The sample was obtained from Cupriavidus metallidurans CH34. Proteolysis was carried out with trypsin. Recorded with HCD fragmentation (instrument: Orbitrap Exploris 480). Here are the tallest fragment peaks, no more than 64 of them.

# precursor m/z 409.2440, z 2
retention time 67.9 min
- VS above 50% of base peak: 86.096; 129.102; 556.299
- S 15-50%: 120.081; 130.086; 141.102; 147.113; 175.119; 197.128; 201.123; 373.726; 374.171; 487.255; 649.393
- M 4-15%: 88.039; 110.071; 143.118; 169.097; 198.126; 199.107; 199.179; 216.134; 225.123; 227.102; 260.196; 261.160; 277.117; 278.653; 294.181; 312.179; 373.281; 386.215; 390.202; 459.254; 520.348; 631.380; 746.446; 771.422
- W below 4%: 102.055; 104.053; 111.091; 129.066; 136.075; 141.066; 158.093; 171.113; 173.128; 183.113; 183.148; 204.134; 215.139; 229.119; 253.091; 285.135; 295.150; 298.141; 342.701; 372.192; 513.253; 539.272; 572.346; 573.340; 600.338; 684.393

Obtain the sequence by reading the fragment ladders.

For the precursor at m/z 409.2440 in charge state 2+, the neutral mass is 816.473 Da.

From the C-terminus, the y series, with water plus one proton (19.018) as its origin:
y1 147.113: +128.095 = K
y2 260.196: +113.083 = L/I
y3 373.281: +113.085 = L/I
y4 520.348: +147.067 = F
y5 649.393: +129.045 = E
y6 746.446: +97.053 = P
Delta (MH+ - last y): 71.03 = A

b series (read from the N-terminus; start 1.007, a proton):
b2 169.097: +168.090 = maybe A + P; order not shown
b3 298.141: +129.044 = E

Matched to APEFLIK, 816.475 Da calc. The mass differences alone cannot distinguish L from I.

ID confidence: confident, 99%
Fragment matches: 86.096 [L/I immonium] | 102.055 [E immonium] | 120.081 [F immonium] | 129.102 [y1-H2O] | 130.086 [y1-NH3] | 141.102 [a2] | 147.113 [y1] | 169.097 [b2] | 260.196 [y2] | 298.141 [b3] | 372.192 [int EFL-H2O] | 373.281 [y3] | 373.726 [y6^2] | 374.171 [int PEF] | 390.202 [int EFL] | 487.255 [int PEFL] | 520.348 [y4] | 600.338 [int PEFLI] | 631.380 [y5-H2O] | 649.393 [y5] | 746.446 [y6]